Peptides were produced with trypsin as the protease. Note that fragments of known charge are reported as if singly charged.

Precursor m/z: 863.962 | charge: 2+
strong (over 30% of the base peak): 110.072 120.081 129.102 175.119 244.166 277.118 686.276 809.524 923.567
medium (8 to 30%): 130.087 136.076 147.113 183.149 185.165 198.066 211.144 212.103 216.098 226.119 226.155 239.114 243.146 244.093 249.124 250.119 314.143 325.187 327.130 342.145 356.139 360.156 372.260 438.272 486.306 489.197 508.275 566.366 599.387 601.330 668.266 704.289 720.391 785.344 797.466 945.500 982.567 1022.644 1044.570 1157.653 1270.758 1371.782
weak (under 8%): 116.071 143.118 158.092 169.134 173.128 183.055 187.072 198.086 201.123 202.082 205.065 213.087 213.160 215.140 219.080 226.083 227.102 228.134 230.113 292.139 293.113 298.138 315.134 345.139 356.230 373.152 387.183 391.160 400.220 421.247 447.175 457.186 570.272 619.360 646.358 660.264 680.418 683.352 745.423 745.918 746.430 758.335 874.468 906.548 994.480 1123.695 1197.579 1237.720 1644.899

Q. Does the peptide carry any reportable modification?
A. Yes, it has oxidation on M1.

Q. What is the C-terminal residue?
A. R = arginine.

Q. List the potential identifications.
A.
* M(+15.99)AHTLLVAEVTEQLR	very high, 99%

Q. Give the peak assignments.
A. 175.119 y1+ | 646.358 y5+ | 745.423 y6+ | 874.468 y7+ | 945.500 y8+ | 1044.570 y9+ | 1157.653 y10+ | 1371.782 y12+ | 219.080 b2+ | 356.139 b3+ | 457.186 b4+ | 570.272 b5+ | 683.352 b6+ | 158.092 y1-NH3+ | 745.918 y13-H2O++ | 292.139 b3-CH4SO+ | 619.360 b6-CH4SO+ | 110.072 immonium H

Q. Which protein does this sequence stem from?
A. Cullin-3 isoform X1 (LOC118273232, A0A9R0DAA4, Spodoptera frugiperda), residues 709 to 723; it is shared, with other genes numbering 1.

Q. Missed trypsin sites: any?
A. Missed cleavages: none.

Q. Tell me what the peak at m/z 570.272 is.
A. What appears at m/z 570.272 is b5+, namely the first 5 residues (MAHTL), charge 1+.